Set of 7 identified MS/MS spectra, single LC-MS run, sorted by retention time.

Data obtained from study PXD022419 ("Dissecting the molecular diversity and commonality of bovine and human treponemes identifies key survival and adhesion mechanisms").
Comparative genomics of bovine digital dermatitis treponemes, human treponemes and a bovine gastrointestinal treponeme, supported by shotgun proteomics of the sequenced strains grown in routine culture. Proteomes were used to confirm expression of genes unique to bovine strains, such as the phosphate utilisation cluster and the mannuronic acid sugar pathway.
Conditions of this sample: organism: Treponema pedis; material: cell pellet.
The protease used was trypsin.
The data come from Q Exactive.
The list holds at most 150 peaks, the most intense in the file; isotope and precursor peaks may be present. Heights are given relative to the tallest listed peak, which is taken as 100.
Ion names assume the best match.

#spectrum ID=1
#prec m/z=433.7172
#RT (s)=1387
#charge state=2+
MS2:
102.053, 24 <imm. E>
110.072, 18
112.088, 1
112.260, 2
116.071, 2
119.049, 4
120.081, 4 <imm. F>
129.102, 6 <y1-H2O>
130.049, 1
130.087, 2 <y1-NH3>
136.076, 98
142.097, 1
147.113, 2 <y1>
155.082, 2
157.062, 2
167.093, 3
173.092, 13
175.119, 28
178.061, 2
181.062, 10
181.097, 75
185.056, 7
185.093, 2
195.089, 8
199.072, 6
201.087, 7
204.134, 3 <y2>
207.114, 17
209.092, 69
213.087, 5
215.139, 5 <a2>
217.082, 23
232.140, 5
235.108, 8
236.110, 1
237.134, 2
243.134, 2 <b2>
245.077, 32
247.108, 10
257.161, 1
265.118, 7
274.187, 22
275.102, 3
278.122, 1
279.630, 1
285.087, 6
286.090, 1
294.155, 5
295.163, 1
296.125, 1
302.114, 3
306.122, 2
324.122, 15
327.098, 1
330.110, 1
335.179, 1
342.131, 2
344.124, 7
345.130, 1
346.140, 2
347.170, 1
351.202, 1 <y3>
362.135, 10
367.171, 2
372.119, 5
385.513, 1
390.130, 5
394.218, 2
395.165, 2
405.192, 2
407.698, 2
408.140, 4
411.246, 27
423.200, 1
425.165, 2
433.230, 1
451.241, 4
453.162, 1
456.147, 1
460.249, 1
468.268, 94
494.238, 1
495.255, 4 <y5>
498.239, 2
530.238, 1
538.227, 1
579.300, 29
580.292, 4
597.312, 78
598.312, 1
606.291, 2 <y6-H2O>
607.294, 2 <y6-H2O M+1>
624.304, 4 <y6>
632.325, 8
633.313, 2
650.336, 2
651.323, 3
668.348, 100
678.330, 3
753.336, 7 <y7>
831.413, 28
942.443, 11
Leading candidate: IEESGFGK
Assignment confidence: good
Elemental formula: C38H59N9O14 | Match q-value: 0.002
Apparently also in the isolation window: EPDEYAEGHVR (3+, m/z 434.53): y1 175.119, y2 274.187, b3 342.131, y3 411.246, y4 468.268, y5 597.312, y6 668.348, y7 831.413

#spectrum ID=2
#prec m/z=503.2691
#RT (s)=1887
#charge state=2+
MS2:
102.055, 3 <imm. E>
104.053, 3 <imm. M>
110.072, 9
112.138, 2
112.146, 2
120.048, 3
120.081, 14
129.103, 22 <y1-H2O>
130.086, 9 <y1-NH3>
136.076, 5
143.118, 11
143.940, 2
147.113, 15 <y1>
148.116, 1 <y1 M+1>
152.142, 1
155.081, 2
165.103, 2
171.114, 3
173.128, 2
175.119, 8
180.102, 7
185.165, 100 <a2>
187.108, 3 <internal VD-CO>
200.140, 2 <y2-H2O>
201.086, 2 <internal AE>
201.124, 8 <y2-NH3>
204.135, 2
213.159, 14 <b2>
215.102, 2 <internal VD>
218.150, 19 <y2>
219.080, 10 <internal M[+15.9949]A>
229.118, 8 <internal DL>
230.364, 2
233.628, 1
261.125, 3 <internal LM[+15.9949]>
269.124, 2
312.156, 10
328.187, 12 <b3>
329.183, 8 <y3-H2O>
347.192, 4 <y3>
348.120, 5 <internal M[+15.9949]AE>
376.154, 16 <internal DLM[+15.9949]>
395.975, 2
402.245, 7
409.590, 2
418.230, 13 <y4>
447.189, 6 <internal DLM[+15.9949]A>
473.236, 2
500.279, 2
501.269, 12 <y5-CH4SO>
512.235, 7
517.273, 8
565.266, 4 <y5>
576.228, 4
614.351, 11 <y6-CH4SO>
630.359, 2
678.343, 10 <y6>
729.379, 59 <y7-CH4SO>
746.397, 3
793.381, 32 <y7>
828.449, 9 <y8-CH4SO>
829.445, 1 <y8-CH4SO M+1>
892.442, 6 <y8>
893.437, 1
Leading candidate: LVDLM[+15.9949]AEAK
Assignment confidence: firm
Elemental formula: C43H76N10O15S | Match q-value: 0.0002

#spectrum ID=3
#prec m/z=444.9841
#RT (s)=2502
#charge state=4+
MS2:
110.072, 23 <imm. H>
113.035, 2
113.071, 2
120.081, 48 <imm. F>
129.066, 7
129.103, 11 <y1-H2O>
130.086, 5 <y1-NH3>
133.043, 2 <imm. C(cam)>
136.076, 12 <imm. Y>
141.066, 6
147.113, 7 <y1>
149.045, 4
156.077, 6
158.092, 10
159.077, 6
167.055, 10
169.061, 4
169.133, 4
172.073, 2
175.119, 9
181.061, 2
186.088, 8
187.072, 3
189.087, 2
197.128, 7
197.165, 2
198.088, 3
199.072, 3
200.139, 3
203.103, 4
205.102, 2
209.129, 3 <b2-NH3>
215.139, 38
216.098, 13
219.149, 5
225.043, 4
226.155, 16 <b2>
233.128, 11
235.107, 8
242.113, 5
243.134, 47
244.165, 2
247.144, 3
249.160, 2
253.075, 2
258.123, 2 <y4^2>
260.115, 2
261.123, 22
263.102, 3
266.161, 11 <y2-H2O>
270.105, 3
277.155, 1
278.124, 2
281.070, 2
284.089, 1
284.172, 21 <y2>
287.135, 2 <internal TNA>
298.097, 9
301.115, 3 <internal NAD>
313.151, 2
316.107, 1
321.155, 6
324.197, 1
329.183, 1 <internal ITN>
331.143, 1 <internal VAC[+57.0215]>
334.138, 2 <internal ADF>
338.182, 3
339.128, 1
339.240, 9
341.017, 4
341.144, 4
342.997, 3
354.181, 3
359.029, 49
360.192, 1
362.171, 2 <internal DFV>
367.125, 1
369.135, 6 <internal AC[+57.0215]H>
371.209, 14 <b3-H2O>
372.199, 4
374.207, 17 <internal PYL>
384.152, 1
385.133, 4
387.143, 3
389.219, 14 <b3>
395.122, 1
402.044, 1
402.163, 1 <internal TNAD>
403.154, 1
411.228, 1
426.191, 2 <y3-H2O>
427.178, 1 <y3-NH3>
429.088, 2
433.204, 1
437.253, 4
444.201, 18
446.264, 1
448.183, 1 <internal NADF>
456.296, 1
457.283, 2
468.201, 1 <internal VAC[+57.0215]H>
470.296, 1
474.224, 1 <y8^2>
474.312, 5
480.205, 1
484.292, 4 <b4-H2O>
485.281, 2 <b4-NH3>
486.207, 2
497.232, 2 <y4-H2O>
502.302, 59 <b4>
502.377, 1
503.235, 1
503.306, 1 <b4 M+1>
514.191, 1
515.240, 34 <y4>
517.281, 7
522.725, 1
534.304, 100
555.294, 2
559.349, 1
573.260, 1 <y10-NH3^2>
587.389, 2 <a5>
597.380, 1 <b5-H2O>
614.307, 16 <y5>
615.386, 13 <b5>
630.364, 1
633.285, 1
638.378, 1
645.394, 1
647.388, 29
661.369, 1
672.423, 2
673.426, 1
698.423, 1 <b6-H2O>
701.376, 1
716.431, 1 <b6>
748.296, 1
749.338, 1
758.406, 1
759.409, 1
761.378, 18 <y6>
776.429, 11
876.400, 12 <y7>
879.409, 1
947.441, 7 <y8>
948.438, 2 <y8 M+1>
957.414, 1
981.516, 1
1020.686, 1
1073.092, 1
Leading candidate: KPYLITNADFVAC[+57.0215]HK
Assignment confidence: firm
Elemental formula: C81H125N21O22S | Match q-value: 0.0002
Apparently also in the isolation window: LEIPVYR (2+, m/z 445.26): y1 175.119, b2 243.134, y2 338.182, y3 437.253, y4 534.304, y5 647.388, y6 776.429

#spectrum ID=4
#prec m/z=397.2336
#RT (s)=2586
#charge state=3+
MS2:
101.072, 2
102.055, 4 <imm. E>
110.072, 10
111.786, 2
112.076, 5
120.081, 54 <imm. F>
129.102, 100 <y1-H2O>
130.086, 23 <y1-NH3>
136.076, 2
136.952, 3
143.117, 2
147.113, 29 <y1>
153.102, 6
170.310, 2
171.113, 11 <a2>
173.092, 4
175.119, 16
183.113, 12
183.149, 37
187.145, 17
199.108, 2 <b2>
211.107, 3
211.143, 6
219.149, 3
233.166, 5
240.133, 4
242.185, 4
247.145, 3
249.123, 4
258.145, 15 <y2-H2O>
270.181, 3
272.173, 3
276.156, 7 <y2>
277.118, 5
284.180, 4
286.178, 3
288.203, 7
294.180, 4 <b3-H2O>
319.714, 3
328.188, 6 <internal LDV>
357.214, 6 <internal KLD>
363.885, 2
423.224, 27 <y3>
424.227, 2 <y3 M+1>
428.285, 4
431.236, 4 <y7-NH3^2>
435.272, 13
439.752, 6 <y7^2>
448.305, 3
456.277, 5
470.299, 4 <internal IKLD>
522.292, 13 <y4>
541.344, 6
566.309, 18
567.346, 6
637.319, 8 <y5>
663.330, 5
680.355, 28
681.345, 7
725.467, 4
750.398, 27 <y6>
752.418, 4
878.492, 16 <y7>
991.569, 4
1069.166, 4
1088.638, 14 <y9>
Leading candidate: TPIKLDVFEK
Assignment confidence: firm
Elemental formula: C56H92N12O16 | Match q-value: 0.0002

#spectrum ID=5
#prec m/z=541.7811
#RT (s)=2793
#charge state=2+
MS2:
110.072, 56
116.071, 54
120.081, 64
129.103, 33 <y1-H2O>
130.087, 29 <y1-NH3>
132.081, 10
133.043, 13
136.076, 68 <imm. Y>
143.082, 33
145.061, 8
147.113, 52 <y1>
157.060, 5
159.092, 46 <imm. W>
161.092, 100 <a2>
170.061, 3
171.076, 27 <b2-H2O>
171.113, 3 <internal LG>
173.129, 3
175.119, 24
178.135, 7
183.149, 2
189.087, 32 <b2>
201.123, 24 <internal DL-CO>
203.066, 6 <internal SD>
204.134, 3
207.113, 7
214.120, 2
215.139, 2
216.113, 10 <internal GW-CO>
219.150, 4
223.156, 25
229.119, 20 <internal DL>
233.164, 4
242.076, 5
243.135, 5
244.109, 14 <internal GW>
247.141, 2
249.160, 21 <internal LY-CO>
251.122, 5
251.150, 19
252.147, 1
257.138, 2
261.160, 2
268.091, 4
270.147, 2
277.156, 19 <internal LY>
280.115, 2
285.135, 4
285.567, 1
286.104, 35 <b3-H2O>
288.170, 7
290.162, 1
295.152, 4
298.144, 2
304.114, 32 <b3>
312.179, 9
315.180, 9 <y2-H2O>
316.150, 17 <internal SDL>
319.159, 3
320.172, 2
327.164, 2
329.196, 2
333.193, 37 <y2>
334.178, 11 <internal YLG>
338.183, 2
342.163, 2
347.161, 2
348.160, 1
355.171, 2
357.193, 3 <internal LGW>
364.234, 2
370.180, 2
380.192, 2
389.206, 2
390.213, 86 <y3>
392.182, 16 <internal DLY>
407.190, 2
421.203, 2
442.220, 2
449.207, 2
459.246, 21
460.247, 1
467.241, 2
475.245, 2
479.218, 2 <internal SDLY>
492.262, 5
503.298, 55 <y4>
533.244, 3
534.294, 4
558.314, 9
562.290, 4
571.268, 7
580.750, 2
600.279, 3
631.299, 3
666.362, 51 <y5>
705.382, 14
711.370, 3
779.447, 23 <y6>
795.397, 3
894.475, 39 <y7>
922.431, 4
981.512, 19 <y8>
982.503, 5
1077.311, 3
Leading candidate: TSDLYLGWK
Assignment confidence: firm
Elemental formula: C51H75N11O15 | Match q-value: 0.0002
Apparently also in the isolation window: HISFDTGC[+57.0215]FVFHR (3+, m/z 541.59): y1 175.119, b2 251.150, y2 312.179, b3 338.183, y3 459.246, y4 558.314, b5 600.279, y5 705.382, y7 922.431

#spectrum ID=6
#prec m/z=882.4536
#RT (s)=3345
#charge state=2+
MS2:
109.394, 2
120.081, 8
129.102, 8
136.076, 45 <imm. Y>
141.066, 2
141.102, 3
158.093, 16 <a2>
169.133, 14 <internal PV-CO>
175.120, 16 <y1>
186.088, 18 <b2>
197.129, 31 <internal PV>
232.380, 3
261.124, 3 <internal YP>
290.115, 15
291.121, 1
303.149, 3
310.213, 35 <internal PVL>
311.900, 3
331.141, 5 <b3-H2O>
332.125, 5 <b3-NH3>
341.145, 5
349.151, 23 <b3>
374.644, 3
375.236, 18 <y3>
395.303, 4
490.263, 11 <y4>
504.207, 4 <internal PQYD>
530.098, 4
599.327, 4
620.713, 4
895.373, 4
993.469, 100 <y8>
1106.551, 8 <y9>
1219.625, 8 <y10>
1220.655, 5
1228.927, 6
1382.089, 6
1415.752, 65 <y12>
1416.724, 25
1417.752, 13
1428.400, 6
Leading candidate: NAYPVLLPQYDDSIR
Assignment confidence: firm
Elemental formula: C80H122N20O25 | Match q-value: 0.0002

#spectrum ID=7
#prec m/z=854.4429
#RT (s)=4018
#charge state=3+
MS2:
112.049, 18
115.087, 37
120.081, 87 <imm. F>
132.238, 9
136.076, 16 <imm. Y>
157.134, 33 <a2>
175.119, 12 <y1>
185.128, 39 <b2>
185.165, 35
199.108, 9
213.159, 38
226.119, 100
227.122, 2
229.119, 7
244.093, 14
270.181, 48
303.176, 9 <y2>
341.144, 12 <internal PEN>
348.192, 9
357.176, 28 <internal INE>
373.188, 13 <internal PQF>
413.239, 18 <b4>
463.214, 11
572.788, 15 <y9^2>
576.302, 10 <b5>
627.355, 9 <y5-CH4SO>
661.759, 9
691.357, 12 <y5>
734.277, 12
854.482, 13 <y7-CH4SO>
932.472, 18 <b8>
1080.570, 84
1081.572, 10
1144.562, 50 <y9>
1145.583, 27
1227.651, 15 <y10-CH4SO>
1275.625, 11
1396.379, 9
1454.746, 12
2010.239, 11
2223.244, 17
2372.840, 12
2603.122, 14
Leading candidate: AIVEYINEIPQFPENIM[+15.9949]QIQR
Assignment confidence: good
Elemental formula: C115H181N29O35S | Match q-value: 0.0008